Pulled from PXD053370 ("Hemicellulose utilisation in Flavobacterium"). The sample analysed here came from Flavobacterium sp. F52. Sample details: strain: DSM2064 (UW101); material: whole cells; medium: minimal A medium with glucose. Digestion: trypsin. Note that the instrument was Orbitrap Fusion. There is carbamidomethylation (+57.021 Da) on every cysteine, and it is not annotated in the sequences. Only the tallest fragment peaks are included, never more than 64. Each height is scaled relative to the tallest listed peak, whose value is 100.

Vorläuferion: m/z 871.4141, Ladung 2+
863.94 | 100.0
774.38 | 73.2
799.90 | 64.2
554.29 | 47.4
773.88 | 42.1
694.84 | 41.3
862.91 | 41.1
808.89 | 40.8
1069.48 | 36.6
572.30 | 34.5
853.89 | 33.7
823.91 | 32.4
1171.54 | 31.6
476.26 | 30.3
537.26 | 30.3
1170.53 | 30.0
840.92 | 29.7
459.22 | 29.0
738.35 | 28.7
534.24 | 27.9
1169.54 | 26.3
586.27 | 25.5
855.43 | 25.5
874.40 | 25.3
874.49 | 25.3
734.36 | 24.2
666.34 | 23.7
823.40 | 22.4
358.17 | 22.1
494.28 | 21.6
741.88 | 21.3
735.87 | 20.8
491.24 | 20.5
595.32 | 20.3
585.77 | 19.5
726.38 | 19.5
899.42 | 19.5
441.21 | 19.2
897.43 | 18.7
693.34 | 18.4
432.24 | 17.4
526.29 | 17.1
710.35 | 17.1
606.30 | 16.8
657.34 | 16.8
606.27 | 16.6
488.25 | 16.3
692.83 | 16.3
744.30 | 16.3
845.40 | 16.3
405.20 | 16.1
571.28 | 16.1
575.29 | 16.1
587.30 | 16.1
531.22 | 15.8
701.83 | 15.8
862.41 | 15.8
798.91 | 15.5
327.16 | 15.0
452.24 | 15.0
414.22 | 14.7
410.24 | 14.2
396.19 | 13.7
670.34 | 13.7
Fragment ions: y_4 (491.24); y_5 (606.27); y_6 (734.36); y_7 (897.43); y_9 (1069.48); y_10 (1170.53); y_10++ (585.77); y_12++ (692.83); b_4 (358.17); b_5 (459.22); b_6 (572.30); b_9 (845.40); b_5-H2O (441.21); b_6-H2O (554.29); p-H2O++ (862.41); p-NH3++ (862.91); y_10++ iso1 (586.27); y_10 iso1 (1171.54)
Sequences that fit: {"GSNVTITGN(+0.98)YKDTENK": "98%"}
Modified residues: deamidation on N9; Elemental formula: C72H116N20O30; Bonds covered: 8 of 15; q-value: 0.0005; Measured neutral mass: 1740.814 Da; Residues whose order the peaks leave open: G1-V4, G8-N9, T13-K16